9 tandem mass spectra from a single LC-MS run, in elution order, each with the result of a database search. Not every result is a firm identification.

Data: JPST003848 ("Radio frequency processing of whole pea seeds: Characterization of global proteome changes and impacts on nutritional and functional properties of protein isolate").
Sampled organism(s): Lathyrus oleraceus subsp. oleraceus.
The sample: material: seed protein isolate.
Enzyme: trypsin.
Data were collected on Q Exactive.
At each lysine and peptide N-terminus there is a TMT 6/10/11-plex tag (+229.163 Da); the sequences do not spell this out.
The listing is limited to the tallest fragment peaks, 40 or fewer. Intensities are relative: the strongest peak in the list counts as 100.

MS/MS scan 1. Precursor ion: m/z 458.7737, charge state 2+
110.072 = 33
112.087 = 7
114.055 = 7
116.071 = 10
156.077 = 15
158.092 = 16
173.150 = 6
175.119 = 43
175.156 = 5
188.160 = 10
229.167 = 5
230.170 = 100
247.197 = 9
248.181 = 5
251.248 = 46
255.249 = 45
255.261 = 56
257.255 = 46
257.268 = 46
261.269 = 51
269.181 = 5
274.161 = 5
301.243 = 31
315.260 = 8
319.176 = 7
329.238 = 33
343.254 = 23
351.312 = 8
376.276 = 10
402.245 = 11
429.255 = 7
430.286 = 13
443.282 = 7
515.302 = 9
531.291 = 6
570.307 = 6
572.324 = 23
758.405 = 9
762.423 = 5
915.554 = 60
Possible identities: {"VGEGAVR": 0.85}
Monoisotopic mass: 915.5341 Da
Error: -1.3 ppm
Intensity explained: 33%
Cleavages seen: 5 of 6
Organism: Pisum sativum
Peak labels: 112.087 immonium R-NH3 | 158.092 y1-NH3 | 175.119 y1 | 230.170 whole tag | 301.243 a1 | 329.238 b1 | 402.245 y4 | 515.302 b3 | 531.291 y5 | 572.324 b4

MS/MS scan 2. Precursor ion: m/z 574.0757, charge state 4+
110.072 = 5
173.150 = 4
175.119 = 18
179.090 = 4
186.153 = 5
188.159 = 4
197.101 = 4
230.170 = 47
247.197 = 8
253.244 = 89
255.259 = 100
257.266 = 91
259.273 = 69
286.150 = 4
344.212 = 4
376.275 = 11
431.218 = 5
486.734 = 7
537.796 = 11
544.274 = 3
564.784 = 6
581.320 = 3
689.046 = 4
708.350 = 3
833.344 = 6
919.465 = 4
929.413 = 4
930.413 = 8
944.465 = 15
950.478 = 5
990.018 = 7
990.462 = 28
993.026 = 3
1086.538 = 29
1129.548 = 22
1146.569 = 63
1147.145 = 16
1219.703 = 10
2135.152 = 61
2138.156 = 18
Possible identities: {"GKGEEDGGEENKK": 0.55}
Peak labels: 230.170 whole tag | 376.275 y1 | 537.796 b6(2+) | 1147.145 p(2+) | 1219.703 y7

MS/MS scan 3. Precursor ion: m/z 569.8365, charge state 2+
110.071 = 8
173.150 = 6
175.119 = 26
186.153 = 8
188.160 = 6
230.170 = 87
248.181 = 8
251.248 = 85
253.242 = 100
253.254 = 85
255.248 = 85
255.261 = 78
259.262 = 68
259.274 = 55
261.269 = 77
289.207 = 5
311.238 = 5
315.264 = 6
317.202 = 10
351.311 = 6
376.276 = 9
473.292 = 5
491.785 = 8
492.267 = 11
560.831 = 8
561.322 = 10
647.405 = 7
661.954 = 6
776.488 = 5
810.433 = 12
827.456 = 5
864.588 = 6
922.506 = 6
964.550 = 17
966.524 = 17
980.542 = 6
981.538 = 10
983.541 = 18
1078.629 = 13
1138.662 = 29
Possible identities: no peptide assigned

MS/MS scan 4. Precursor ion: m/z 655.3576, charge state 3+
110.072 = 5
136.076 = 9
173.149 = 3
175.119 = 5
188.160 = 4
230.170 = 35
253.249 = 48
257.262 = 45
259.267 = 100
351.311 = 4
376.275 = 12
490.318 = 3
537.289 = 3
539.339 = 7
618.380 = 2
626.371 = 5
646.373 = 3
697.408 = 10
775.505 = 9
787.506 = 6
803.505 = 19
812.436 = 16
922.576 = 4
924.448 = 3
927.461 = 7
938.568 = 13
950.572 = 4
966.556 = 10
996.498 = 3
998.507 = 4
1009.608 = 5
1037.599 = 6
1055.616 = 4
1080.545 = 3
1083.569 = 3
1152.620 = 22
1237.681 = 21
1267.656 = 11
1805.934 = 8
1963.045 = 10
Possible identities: unassigned

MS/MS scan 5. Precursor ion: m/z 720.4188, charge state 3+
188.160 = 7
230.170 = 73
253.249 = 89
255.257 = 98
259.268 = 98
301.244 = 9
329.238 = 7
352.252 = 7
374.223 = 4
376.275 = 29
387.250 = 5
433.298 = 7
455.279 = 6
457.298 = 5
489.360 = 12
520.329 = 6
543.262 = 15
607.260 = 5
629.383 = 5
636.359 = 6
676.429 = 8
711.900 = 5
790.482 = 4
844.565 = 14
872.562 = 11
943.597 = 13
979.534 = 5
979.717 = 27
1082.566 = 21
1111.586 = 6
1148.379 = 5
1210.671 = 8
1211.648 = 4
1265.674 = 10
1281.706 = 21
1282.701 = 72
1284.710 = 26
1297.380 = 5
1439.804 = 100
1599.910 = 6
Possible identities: unknown

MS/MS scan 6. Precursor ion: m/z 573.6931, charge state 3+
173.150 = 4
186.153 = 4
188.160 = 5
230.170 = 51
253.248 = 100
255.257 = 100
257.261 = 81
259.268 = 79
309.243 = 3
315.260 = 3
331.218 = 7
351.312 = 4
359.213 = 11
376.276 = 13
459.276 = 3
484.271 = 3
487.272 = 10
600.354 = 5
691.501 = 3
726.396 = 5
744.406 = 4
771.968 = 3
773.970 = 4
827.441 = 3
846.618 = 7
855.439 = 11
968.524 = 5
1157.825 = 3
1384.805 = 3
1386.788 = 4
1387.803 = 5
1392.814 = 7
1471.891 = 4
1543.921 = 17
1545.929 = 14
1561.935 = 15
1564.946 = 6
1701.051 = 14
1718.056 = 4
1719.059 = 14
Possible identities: {"TEVAGGELKK": 0.70}
Peak labels: 230.170 whole tag | 331.218 b1 | 376.276 y1 | 726.396 b6-H2O | 744.406 b6 | 846.618 y3 | 855.439 b7-H2O | 968.524 b8-H2O | 1719.059 p

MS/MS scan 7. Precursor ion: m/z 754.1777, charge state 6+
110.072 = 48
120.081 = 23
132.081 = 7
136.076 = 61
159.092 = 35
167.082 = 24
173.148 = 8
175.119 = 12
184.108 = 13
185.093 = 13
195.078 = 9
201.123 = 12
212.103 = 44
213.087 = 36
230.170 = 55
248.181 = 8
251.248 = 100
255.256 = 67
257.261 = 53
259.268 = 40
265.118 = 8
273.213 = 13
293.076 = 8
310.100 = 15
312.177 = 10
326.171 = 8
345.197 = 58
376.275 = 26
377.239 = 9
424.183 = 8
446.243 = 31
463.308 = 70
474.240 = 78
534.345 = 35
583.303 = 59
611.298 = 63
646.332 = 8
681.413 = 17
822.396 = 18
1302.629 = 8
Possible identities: no confident match

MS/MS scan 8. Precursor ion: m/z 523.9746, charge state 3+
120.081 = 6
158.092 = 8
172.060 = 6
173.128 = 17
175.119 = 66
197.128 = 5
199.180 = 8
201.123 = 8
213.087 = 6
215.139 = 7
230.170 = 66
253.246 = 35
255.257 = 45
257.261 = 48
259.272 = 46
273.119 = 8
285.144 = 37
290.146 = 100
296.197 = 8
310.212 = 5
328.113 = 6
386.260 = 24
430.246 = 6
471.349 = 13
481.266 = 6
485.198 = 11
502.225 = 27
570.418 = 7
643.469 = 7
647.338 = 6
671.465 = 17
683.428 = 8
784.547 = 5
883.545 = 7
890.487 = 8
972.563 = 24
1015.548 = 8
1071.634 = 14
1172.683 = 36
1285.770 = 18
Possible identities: unknown

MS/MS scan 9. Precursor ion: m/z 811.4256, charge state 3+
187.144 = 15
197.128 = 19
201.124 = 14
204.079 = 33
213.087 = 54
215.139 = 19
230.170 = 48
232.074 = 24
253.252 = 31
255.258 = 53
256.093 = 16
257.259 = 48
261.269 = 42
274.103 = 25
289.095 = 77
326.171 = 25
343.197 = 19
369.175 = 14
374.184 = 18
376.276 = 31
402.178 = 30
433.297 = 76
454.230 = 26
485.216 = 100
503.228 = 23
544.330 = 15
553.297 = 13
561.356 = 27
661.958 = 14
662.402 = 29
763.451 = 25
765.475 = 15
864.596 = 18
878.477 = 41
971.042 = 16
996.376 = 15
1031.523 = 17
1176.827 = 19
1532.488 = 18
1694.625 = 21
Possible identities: unassigned